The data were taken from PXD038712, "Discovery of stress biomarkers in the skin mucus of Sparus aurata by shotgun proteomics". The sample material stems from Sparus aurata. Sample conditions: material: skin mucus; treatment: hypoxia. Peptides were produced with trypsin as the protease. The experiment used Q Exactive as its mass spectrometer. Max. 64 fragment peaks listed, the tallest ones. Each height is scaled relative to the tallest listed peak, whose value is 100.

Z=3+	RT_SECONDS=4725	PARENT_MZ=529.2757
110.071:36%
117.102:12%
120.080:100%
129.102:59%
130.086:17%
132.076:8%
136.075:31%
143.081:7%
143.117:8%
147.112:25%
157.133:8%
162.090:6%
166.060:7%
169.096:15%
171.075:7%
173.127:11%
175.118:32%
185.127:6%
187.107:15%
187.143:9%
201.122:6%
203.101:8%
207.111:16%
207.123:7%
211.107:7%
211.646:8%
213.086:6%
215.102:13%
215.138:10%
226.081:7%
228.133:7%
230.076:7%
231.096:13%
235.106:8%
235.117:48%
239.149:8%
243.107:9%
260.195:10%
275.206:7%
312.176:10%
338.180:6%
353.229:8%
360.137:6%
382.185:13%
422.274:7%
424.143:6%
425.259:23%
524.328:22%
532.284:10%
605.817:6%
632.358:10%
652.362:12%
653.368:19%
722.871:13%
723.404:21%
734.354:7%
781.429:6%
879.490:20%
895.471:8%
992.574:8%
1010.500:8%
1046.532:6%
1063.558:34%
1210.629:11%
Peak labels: 147.112 -> y1 +K, 275.206 -> y2 +K, 422.274 -> y3 +F, 652.362 -> y5 +TE, 723.404 -> y6 +A, 879.490 -> y8 +GV, 992.574 -> y9 +L, 235.106 -> b2 +FS, 129.102 -> y1-H2O, 130.086 -> y1-NH3, 207.111 -> a2, 228.133 -> GVA internal, 360.137 -> TEE internal, 120.080 -> immonium F
Call: FSTEELGVATEFKK
Reliability: firm
Modifications: none | Molecular formula: C72H112N16O24 | Mass error: +1.1 ppm | Explained intensity: 34% | Backbone bonds with an ion: 8 of 13 | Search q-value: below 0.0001 | From protein: Tumor necrosis factor, alpha-induced protein 8-like 2b (TNFAIP8L2, A0A671VGQ1) | Species: Sparus aurata | Neutral mass: 1584.805 Da
Further peaks fit a co-eluting peptide: VDNQTIPHFPANQEVLHR/4 at m/z 529.52, with 175.118 -> y1, 215.102 -> b2, 312.176 -> y2, 425.259 -> y3, 524.328 -> y4, 653.368 -> y5, 781.429 -> y6, 895.471 -> y7, 1063.558 -> y9, 1210.629 -> y10